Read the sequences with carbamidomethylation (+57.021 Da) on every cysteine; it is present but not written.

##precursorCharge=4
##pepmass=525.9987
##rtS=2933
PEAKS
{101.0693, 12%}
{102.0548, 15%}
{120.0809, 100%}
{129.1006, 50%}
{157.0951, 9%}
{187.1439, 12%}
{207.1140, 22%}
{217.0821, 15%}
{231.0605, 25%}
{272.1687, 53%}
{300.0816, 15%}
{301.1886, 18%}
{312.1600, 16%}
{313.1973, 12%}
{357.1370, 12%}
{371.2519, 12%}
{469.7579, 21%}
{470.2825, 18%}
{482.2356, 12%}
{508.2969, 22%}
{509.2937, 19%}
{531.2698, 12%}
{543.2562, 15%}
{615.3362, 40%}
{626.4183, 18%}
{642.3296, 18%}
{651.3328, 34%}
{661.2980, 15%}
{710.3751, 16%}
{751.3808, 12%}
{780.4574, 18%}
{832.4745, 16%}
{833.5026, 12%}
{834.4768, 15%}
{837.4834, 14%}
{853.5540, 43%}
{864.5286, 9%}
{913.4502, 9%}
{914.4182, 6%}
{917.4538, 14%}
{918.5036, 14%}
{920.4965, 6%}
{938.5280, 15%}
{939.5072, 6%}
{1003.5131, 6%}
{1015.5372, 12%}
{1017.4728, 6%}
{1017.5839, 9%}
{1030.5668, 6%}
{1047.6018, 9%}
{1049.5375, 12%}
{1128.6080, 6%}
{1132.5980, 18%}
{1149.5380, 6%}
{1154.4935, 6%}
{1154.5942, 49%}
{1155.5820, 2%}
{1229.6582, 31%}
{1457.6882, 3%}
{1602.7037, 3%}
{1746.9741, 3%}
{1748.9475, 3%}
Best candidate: DDSFSTFFSETGSGKHVPR
Est. probability: 0.90
Mods: none
Formula: C92H133N25O32
Precursor error: +5.2 ppm
Intensity explained: 39%
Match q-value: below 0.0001
Neutral mass: 2099.966 Da
Order not fixed by the main ion series: S3-F7, S9-E10, S13-K15, H16-V17, P18-R19
Explained peaks:
102.0548	Imm-E
120.0809	Imm-F
231.0605	b2
272.1687	y2
300.0816	b3-H2O
469.7579	y9^2
508.2969	y4
642.3296	y12-H2O^2
651.3328	y12^2
780.4574	y7
837.4834	y8
920.4965	y9-H2O
938.5280	y9
1049.5375	y10-H2O
1154.5942	y11

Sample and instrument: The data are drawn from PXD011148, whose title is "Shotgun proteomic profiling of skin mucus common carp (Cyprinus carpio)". The specimen is from Cyprinus carpio. Sample details: material: skin mucus; treatment: Ichthyophthirius multifiliis exposure by cohabitation; time: 9 days post-exposure; group: exposed 9 days. Proteins were subjected to digestion with trypsin. Note that the instrument was TripleTOF 5600.